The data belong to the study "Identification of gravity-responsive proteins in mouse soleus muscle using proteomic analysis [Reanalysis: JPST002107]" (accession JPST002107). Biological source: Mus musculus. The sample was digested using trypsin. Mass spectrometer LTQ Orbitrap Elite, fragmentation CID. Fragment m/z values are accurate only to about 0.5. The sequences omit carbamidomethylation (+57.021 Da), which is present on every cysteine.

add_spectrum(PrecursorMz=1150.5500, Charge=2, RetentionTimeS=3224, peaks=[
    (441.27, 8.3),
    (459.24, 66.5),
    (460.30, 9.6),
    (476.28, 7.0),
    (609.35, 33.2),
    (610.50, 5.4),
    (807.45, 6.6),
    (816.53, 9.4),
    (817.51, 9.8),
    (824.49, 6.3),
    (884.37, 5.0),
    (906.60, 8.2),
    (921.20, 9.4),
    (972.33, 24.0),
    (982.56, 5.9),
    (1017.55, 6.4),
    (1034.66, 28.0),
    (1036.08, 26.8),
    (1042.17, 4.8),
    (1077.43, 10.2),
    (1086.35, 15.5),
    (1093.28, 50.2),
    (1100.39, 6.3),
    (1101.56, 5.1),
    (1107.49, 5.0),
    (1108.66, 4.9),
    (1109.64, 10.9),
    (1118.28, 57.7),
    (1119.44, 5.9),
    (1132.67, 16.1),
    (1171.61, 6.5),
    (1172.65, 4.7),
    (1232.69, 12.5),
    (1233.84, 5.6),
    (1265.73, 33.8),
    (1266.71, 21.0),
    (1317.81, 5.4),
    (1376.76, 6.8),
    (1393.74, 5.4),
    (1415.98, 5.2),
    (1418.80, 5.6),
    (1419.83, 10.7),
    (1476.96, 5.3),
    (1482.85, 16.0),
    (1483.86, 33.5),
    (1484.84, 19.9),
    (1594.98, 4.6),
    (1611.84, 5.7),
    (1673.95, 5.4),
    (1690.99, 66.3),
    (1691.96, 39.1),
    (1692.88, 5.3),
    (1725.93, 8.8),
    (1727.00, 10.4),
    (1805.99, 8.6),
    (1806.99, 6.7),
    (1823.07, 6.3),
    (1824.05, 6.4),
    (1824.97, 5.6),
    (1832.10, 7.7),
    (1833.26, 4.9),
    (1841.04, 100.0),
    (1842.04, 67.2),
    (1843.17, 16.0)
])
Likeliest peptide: DIKHDPSLQPWSASYDPGSAK isolated at M+1
Confidence: 85%
Mods: none
Molecular formula: C102H151N27O34
Calculated mass: 2298.0917 Da
Explained intensity: 62%
Bonds covered: 11 of 20
Protein match: Carbonic anhydrase 3 (Ca3, P16015)
Location: 37-57
Protein's organism: Mus musculus
Measured neutral mass: 2299.085 Da (M+1 peak)
Marked peaks: 441.27: y_5-H2O, 459.24: y_5, 460.30: y_5 M+1, 476.28: b_4-H2O, 609.35: b_5, 610.50: b_5 M+1, 807.45: y_8-NH3, 824.49: y_8, 906.60: b_8, 921.20: b_16^2, 972.33: y_18^2, 982.56: y_10, 1017.55: b_9-NH3, 1034.66: b_9, 1036.08: y_19^2, 1077.43: b_20^2, 1265.73: y_12, 1266.71: y_12 M+1, 1317.81: b_11, 1393.74: y_13, 1673.95: y_16-NH3, 1690.99: y_16, 1691.96: y_16 M+1, 1725.93: b_15, 1727.00: b_15 M+1, 1805.99: y_17, 1806.99: y_17 M+1, 1823.07: b_16-H2O, 1841.04: b_16, 1842.04: b_16 M+1